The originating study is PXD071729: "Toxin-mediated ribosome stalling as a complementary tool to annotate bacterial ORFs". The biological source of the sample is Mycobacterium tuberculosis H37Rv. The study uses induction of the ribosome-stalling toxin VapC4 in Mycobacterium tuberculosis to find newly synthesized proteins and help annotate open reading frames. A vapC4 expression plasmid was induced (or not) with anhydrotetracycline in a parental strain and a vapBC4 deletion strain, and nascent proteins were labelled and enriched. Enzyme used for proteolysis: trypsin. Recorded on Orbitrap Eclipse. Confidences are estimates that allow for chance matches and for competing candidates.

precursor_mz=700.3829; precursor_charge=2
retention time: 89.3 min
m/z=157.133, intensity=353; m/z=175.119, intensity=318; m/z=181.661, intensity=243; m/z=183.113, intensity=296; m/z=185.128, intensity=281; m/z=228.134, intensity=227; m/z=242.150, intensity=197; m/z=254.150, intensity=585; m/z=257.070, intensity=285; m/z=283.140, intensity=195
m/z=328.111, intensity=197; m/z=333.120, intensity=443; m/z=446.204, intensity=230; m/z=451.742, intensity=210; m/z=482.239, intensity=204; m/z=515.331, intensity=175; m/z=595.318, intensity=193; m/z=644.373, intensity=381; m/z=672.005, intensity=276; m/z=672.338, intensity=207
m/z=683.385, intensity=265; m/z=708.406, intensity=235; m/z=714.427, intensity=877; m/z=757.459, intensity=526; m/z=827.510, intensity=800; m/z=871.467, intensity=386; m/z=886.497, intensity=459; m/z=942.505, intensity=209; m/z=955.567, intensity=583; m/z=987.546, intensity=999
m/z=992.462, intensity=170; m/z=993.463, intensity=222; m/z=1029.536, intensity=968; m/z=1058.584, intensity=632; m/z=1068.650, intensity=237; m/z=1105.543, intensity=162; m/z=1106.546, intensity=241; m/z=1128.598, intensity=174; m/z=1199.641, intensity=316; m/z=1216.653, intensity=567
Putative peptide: VTAVSAYLISYGR
Confidence in the match: 0.99
Modifications: none; Intensity explained: 34%; Protein: Probable long-chain-fatty-acid--AMP ligase FadD30 (fadD30, P9WQ57); Protein positions: 45-57; Protein's organism: Mycobacterium tuberculosis; Measured neutral mass: 1398.751 Da; Order not fixed by the main ion series: V1-T2, S10-G12
Fragment ions: 987.55 (b10-H2O), 1029.54 (y9), 254.15 (b3-H2O), 871.47 (y7), 175.12 (y1), 1199.64 (y11), 183.11 (b2-H2O), 708.41 (y6), 942.51 (y8), 482.24 (y4), 595.32 (y5), 1128.60 (y10)
Another precursor seems to contribute: LAGTATEIEQVLR (2+, m/z 700.89): 185.13 (b2), 242.15 (b3), 515.33 (y4), 644.37 (y5), 757.46 (y6), 886.50 (y7), 1058.58 (y9), 1216.65 (y11)